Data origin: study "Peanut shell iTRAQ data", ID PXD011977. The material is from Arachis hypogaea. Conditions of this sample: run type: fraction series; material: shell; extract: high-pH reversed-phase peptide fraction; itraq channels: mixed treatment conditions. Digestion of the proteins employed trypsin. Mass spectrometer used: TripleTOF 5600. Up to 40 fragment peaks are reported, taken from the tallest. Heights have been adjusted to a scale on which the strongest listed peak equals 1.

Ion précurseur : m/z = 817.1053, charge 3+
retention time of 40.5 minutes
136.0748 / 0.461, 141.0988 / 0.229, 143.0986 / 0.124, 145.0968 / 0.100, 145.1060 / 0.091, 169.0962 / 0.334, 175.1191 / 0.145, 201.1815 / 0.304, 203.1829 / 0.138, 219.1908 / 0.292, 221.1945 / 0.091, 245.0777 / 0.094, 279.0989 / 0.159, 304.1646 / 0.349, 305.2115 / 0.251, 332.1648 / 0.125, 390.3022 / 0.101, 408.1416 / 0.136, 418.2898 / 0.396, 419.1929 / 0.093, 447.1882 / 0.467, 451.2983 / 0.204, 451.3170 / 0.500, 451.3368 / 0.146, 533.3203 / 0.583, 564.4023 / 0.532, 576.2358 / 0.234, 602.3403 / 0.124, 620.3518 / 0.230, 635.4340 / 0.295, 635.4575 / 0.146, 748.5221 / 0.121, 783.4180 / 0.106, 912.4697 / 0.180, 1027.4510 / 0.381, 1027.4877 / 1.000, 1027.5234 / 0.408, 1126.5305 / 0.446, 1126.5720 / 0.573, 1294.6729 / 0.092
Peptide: (itraq8)-IDSYEDVPAYDELALK(itraq8) (99%)
PTMs: an iTRAQ 8-plex tag on the N-terminus and an iTRAQ 8-plex tag on K16
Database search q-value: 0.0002
Organism: Arachis hypogaea
Annotated peaks:
1027.4877  b6
533.3203  b2
1126.5720  b7
564.4023  y2
451.3170  y1
447.1882  internal-PAYD
136.0748  Y immonium
418.2898  b1
169.0962  internal-PA
635.4340  y3
305.2115  whole tag
620.3518  b3
912.4697  b5
279.0989  internal-YD
408.1416  internal-YED
602.3403  b3-H2O
748.5221  y4
783.4180  b4
390.3022  a1
245.0777  internal-ED